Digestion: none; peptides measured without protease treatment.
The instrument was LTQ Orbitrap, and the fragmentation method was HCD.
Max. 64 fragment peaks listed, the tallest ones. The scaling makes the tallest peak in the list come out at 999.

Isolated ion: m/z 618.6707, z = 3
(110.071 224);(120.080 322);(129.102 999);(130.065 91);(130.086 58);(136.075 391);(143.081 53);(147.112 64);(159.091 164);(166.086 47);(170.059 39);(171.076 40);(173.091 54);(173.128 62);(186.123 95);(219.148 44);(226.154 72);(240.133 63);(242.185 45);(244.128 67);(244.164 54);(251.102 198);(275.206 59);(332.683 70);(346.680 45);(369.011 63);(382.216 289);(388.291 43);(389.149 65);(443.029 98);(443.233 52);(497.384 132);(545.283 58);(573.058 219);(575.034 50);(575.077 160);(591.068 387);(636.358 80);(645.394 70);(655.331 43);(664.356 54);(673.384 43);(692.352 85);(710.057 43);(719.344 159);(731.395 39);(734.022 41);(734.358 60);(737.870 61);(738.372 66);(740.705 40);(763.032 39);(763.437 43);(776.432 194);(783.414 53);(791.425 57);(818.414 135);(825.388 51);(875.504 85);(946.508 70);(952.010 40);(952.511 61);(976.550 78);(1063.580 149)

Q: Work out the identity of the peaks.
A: 120.08 immonium F | 129.10 y1-H2O | 130.09 y1-NH3 | 147.11 y1 | 275.21 y2 | 346.68 b5^2 | 388.29 y3 | 545.28 b4 | 645.39 y5 | 664.36 a5 | 692.35 b5 | 776.43 y6 | 791.43 b6 | 875.50 y7 | 976.55 y8 | 1063.58 y9

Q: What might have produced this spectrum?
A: RMKEFVSTVMEQLKK, 0.99

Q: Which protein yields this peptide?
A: Integrin alpha-M (ITGAM, P11215), residues 168 to 182.